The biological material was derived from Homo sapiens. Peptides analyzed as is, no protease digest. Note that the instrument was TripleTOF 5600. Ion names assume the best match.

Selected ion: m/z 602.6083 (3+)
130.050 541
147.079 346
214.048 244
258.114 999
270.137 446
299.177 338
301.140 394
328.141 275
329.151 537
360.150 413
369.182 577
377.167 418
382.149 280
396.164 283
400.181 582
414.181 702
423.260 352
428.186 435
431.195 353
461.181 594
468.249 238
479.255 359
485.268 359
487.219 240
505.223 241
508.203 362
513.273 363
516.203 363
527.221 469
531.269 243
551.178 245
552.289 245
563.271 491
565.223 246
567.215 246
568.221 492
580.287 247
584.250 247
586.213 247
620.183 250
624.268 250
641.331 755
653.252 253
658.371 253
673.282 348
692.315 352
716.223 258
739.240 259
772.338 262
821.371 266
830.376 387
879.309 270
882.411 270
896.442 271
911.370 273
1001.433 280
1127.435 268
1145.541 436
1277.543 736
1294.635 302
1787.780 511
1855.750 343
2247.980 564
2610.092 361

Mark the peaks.
130.050 [y1-17]; 147.079 [y1]; 258.114 [y2-18]; 299.177 [internal NAL]; 329.151 [b3]; 360.150 [y3-17]; 377.167 [y3]; 400.181 [b4]; 485.268 [a5]; 513.273 [b5]; 563.271 [y5]; 641.331 [b6]; 692.315 [y6]; 882.411 [b9-17]

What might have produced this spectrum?
VDNALQSGNSQESVTEQ (confidence 0.99)

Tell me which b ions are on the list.
b3, b4, b5 and b6.

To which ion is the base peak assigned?
Identity of m/z 258.114: y2-18 - the last 2 residues (EQ), charge 1+ after loss of water.